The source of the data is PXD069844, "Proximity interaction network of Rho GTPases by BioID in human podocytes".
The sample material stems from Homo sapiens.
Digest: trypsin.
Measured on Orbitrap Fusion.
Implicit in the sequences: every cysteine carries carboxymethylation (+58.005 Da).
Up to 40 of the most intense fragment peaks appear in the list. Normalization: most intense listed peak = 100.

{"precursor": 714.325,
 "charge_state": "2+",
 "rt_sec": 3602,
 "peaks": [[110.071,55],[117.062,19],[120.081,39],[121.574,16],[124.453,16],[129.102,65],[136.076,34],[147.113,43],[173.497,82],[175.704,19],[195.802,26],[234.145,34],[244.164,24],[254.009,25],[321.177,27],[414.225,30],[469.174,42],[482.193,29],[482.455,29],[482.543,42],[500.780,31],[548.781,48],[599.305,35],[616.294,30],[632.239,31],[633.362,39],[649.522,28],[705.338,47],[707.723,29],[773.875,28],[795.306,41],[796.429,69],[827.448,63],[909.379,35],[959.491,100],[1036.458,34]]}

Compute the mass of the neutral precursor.
Mass (neutral) 1426.635 Da, computed as (m/z − 1.00728) × 2.

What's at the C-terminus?
It is lysine (K).

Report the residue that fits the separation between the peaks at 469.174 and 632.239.
The two peaks differ by 163.065; this matches tyrosine (Y), residue mass 163.063.

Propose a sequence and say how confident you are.
DDTHYYIQASSK - 0.99

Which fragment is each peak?
959.491: y8+, 796.429: y7+, 129.102: y1-H2O+, 110.071: immonium H, 548.781: y9++, 705.338: p-H2O++, 147.113: y1+, 469.174: b4+, 795.306: b6+, 633.362: y6+, 599.305: y10++, 136.076: immonium Y, 234.145: y2+, 1036.458: b8+, 632.239: b5+, 321.177: y3+

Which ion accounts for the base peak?
mz=959.491; ion=y8+; description=the last 8 residues (YYIQASSK), charge 1+

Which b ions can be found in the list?
b4, b5, b6 and b8.

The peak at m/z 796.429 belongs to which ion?
Peak at m/z 796.429, assigned y7+: the last 7 residues (YIQASSK), charge 1+.

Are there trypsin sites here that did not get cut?
It has none.